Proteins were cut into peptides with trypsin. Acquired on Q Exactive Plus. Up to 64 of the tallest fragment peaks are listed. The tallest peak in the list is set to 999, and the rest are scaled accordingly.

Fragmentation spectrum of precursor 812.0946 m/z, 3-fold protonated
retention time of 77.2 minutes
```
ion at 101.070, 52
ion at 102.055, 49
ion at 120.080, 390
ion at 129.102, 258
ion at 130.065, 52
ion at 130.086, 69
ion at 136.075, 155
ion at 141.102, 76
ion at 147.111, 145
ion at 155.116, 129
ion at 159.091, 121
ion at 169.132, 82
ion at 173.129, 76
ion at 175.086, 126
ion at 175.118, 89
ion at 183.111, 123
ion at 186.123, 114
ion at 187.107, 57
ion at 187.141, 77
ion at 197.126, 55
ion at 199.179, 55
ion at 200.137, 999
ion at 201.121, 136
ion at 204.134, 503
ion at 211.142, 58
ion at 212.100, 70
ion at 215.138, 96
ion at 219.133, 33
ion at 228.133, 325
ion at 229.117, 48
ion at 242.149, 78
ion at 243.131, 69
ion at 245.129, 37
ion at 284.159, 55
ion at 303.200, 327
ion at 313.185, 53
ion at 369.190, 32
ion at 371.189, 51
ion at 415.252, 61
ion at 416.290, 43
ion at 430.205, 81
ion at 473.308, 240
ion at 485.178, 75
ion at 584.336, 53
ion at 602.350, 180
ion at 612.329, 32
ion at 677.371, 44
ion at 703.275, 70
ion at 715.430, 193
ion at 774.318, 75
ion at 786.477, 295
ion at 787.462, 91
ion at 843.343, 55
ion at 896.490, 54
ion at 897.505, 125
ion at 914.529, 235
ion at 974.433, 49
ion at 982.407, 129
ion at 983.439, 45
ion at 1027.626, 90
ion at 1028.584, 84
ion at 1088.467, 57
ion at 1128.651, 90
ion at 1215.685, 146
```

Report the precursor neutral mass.
2433.262 Da. Working: subtract the proton mass 1.00728 from the m/z, then multiply by 3.

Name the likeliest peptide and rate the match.
NIW[Oxidation]ANDFAASLSTLQALEGIVGK (90%)

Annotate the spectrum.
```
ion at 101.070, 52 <immonium Q>
ion at 102.055, 49 <immonium E>
ion at 120.080, 390 <immonium F>
ion at 129.102, 258 <y1-H2O>
ion at 130.065, 52 <unassigned>
ion at 130.086, 69 <y1-NH3>
ion at 136.075, 155 <unassigned>
ion at 141.102, 76 <unassigned>
ion at 147.111, 145 <y1>
ion at 155.116, 129 <unassigned>
ion at 159.091, 121 <immonium W>
ion at 169.132, 82 <unassigned>
ion at 173.129, 76 <internal SL-CO>
ion at 175.086, 126 <unassigned>
ion at 175.118, 89 <unassigned>
ion at 183.111, 123 <internal SL-H2O>
ion at 186.123, 114 <y2-H2O>
ion at 187.107, 57 <y2-NH3>
ion at 187.141, 77 <internal TL-CO>
ion at 197.126, 55 <internal TL-H2O>
ion at 199.179, 55 <unassigned>
ion at 200.137, 999 <a2>
ion at 201.121, 136 <internal SL>
ion at 204.134, 503 <y2>
ion at 211.142, 58 <unassigned>
ion at 212.100, 70 <unassigned>
ion at 215.138, 96 <internal TL>
ion at 219.133, 33 <unassigned>
ion at 228.133, 325 <b2>
ion at 229.117, 48 <unassigned>
ion at 242.149, 78 <internal LQ>
ion at 243.131, 69 <internal LE>
ion at 245.129, 37 <unassigned>
ion at 284.159, 55 <unassigned>
ion at 303.200, 327 <y3>
ion at 313.185, 53 <internal LQA>
ion at 369.190, 32 <unassigned>
ion at 371.189, 51 <internal ALEG>
ion at 415.252, 61 <internal LSTL>
ion at 416.290, 43 <y4>
ion at 430.205, 81 <b3>
ion at 473.308, 240 <y5>
ion at 485.178, 75 <unassigned>
ion at 584.336, 53 <y6-H2O>
ion at 602.350, 180 <y6>
ion at 612.329, 32 <unassigned>
ion at 677.371, 44 <unassigned>
ion at 703.275, 70 <unassigned>
ion at 715.430, 193 <y7>
ion at 774.318, 75 <unassigned>
ion at 786.477, 295 <y8>
ion at 787.462, 91 <unassigned>
ion at 843.343, 55 <unassigned>
ion at 896.490, 54 <unassigned>
ion at 897.505, 125 <y9-NH3>
ion at 914.529, 235 <y9>
ion at 974.433, 49 <unassigned>
ion at 982.407, 129 <unassigned>
ion at 983.439, 45 <unassigned>
ion at 1027.626, 90 <y10>
ion at 1028.584, 84 <unassigned>
ion at 1088.467, 57 <b10-H2O>
ion at 1128.651, 90 <y11>
ion at 1215.685, 146 <y12>
```

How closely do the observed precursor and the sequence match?
Theoretical m/z = 812.0919, thus error = +3.3 ppm.

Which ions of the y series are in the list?
y1, y2, y3, y4, y5, y6, y7, y8, y9, y10, y11 and y12.

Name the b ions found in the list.
b2 and b3.

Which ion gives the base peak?
The ion observed at m/z 200.137 is a2. It represents the first 2 residues (NI), charge 1+, minus CO.